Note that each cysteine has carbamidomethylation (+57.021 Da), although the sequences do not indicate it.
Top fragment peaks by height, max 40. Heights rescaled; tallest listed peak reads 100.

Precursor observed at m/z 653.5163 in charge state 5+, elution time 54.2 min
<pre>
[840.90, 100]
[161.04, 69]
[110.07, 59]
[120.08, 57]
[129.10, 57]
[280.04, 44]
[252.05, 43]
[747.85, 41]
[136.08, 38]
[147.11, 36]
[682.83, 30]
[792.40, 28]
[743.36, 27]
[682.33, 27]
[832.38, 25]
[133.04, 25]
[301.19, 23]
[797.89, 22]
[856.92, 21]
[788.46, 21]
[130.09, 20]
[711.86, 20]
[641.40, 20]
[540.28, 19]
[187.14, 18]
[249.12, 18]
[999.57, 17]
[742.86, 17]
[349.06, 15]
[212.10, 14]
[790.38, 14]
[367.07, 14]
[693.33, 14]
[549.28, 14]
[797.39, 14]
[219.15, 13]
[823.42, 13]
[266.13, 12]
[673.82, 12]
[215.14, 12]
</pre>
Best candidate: EIRKEEYGHNEVVEYDCNPNFIINGPK
ID confidence: probable
Other possibilities: nothing close
Mods: only the fixed ones | Molecular formula: C143H215N39O47S | Theoretical neutral mass: 3262.5353 Da | Share of listed intensity explained: 57% | Bond coverage: 9 of 26 | Organism: Homo sapiens
Annotated peaks: y1 +K = 147.11, y3 +GP = 301.19, y6 +IIN = 641.40, y7 +F = 788.46, y9 +PN = 999.57, y14++ = 840.90, b11++ = 693.33, b12++ +V = 742.86, b13++ +V = 792.40, b14++ +E = 856.92, y1-H2O = 129.10, y1-NH3 = 130.09, y14-NH3++ = 832.38, a2 = 215.14, NP internal = 212.10, imm(H) = 110.07, imm(F) = 120.08, imm(C(cam)) = 133.04, imm(Y) = 136.08, b12++ iso1 = 743.36

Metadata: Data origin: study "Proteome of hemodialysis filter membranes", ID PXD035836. The sample is from Homo sapiens. The sample: material: hemodialysis membrane eluate; clinical group: end stage renal disease; treatment: hemodialysis; extract: chaotropic buffer elution; time: day 5; method: Orbitrap Exploris 480 with FAIMS. The proteins underwent trypsin digestion. Spectra were acquired by HCD fragmentation.